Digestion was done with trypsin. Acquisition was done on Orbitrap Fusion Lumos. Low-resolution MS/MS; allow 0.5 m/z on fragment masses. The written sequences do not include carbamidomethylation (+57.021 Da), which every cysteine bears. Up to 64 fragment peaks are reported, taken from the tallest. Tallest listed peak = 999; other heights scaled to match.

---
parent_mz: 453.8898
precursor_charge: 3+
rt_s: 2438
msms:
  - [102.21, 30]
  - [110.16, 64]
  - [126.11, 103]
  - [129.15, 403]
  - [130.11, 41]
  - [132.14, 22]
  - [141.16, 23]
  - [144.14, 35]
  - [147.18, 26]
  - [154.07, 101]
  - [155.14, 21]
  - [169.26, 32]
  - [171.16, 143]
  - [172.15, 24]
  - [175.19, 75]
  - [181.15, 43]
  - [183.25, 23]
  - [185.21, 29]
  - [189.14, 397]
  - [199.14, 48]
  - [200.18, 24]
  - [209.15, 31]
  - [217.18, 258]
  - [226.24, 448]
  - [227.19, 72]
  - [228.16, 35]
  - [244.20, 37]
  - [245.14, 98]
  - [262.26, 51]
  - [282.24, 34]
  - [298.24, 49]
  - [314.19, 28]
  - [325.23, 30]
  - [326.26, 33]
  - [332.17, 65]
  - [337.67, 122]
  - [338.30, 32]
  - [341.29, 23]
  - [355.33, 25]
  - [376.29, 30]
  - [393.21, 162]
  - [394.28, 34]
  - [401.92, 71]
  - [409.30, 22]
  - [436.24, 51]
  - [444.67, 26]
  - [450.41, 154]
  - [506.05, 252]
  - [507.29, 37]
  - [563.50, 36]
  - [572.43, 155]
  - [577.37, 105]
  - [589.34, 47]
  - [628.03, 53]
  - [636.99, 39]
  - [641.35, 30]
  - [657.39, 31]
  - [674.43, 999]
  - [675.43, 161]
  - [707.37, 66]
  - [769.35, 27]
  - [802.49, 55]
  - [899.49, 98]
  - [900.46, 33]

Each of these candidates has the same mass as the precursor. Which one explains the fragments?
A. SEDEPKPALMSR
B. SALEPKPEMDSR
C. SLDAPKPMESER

A. A count of matched b and y ions gives 15 for A, 4 for B and 4 for C.

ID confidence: firm, 99%
Peak labels: 175.19 y_1; 189.14 a_2; 199.14 b_2-H2O; 217.18 b_2; 244.20 y_2-H2O; 245.14 y_2-NH3; 262.26 y_2; 314.19 b_3-H2O; 332.17 b_3; 337.67 y_6 2+; 393.21 y_3; 394.28 y_3 13C; 401.92 y_7 2+; 450.41 y_8 2+; 506.05 y_9-H2O 2+; 572.43 y_10 2+; 577.37 y_5; 636.99 y_11 2+; 674.43 y_6; 675.43 y_6 13C; 802.49 y_7; 899.49 y_8; 900.46 y_8 13C